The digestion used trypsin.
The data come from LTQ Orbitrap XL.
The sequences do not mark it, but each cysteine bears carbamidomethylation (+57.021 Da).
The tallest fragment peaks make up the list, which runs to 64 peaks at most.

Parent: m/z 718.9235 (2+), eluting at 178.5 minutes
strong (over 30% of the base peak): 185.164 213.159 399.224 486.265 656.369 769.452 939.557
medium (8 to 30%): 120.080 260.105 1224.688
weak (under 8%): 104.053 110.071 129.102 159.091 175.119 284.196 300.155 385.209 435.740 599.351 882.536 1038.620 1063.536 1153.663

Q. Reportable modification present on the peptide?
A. None to report.

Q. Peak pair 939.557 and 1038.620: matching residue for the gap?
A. Observed difference: 99.063. Matching residue: valine (V). Residue mass: 99.068.

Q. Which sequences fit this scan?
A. VLADVGLLGLPNAGK
Assignment confidence: high

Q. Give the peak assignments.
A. y1-H2O = 129.102, a2 = 185.164, b2 = 213.159, b3 = 284.196, int LAD = 300.155, int DVGL = 385.209, b4 = 399.224, y5 = 486.265, y6 = 599.351, y7 = 656.369, y8 = 769.452, y9 = 882.536, y10 = 939.557, y11 = 1038.620, y13 = 1224.688

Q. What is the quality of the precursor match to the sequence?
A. Taking 718.9272 as the calculated m/z, the error equals -5.2 ppm.

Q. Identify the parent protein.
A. GTPase Obg (obg, Q88Q08), residues 158 to 172.

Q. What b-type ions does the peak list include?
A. b2, b3 and b4.